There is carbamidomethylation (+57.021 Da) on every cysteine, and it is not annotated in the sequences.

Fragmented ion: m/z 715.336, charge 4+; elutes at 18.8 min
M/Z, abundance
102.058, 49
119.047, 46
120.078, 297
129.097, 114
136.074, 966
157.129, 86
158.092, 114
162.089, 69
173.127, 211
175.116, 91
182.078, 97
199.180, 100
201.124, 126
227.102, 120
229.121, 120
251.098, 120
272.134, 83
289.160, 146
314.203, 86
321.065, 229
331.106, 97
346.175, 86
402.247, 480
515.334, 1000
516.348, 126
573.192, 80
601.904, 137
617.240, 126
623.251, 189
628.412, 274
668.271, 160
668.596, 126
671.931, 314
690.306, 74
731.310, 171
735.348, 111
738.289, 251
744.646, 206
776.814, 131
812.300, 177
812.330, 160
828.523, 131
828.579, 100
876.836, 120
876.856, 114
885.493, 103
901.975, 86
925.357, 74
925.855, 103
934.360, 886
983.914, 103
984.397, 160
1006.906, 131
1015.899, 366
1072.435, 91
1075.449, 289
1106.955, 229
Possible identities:
1. CCTKPESERM[Oxidation]PCAEDYLSLILNR, probability 98%
Modified residues: oxidation on M10
Elemental formula: C117H192N34O41S4
Explained intensity: 58%
Backbone bonds with an ion: 12 of 22
Peaks accounted for:
136.074 → Imm-Y
158.092 → y1-NH3
173.127 → int LS-CO
175.116 → y1
201.124 → int LS
227.102 → int PE
272.134 → y2-NH3
289.160 → y2
321.065 → b2
402.247 → y3
515.334 → y4
623.251 → b15+++
628.412 → y5
776.814 → b12++
812.330 → b13++
828.523 → y7
876.836 → b14++
925.357 → b15-H2O++
925.855 → b15-NH3++
934.360 → b15++
1015.899 → b16++
1072.435 → b17++
1106.955 → b18-H2O++

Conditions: Protease for the digest: trypsin. The spectra were recorded with HCD fragmentation.